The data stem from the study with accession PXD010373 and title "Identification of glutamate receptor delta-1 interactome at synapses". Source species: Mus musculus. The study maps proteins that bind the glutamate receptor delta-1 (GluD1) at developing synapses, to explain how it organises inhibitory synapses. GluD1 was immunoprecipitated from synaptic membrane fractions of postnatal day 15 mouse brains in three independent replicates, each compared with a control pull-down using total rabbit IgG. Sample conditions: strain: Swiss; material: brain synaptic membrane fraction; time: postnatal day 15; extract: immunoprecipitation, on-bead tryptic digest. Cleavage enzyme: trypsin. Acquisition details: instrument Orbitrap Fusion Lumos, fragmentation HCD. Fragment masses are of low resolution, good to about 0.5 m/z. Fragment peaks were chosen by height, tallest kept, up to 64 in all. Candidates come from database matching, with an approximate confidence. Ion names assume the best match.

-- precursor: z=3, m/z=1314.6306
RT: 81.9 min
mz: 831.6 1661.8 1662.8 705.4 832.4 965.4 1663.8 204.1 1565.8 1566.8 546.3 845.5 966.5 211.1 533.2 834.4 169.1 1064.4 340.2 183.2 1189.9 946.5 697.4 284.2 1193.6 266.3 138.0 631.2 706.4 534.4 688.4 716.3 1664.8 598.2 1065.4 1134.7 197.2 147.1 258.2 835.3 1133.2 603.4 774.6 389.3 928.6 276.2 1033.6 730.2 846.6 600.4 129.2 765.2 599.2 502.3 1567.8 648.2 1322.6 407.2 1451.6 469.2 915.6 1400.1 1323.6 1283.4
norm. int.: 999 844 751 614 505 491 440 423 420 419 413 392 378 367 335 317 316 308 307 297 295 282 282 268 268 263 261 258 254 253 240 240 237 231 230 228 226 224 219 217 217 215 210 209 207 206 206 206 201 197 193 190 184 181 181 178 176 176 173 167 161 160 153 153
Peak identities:
y1-H2O 129.2
y1 147.1
y2-H2O 258.2
y2 276.2
y3 389.3
y5 533.2
a6 603.4
b6 or y6-NH3 631.2
y7-NH3 688.4
y7 705.4
y7 M+1 706.4
y15++ 831.6
y8 834.4
y8 M+1 835.3
b8 845.5
b8 M+1 846.6
b9-H2O 928.6
b9 946.5
y9 965.4
y9 M+1 966.5
b10 1033.6
y10 1064.4
y10 M+1 1065.4
b11 1134.7
b24++ 1189.9
y11 1193.6
y12 1322.6
y12 M+1 1323.6
y13 1451.6
b16 1565.8
b16 M+1 1566.8
y15 1661.8
First choice: KSITNSTLTSTGSSEAPVSFDGLPLEEEVMEGDGSLEK
How sure: 99%
PTMs: none; Precursor error: +1.9 ppm; Cleavages seen: 18 of 37; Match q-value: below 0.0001; From protein: Protein Aster-B (Gramd1b, Q80TI0); Protein positions: 280-317; Species: Mus musculus; Stretches of unproven order: K1-L8, G12-A16, P17-L23, G32-D33, G34-S35